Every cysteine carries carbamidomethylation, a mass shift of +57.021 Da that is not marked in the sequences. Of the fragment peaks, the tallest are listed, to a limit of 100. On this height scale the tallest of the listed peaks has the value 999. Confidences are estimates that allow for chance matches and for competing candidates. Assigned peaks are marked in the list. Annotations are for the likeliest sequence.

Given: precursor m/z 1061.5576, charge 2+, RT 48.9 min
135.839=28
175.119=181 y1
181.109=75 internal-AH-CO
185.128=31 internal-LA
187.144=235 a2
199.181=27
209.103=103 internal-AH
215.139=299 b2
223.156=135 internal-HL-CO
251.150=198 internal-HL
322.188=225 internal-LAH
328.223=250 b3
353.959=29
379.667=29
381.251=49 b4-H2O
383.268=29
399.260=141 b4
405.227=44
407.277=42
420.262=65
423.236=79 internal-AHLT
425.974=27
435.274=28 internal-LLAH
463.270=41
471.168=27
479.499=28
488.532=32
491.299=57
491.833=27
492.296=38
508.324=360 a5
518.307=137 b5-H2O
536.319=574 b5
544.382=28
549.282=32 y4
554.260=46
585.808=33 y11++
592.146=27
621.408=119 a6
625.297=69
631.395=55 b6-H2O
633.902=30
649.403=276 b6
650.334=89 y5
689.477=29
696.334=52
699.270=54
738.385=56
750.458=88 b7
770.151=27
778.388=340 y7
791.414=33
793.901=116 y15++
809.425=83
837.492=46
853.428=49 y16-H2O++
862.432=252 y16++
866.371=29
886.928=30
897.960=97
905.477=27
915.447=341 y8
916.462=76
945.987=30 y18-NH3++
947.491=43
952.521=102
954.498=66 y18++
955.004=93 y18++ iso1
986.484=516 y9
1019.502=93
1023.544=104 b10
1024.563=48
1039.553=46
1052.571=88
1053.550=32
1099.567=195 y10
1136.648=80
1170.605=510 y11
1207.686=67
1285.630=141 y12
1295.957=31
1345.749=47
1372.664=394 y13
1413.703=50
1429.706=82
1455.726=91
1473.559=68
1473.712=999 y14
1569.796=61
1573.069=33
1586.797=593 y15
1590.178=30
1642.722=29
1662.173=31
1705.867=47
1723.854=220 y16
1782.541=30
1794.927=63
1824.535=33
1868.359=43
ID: TLLAHLTSDAIAHGATTCLR
Chance of being right: 0.99
Modified residues: only the fixed ones
Formula: C90H152N28O29S
Calculated mass: 2121.1001 Da
Source protein: Huntingtin-interacting protein 1 (HIP1, O00291)
Species: Homo sapiens

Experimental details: The specimen is from Homo sapiens. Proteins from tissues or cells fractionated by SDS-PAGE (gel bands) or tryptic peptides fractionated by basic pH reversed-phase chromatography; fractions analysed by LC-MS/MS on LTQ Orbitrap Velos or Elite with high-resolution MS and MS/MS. Sample conditions: clinical group: histologically normal; time: adult; material: monocytes; extract: basic reversed-phase peptide fractionation; method: basic reversed-phase fractionation, LTQ Orbitrap Elite; fraction: 05. Peptides were fragmented with HCD.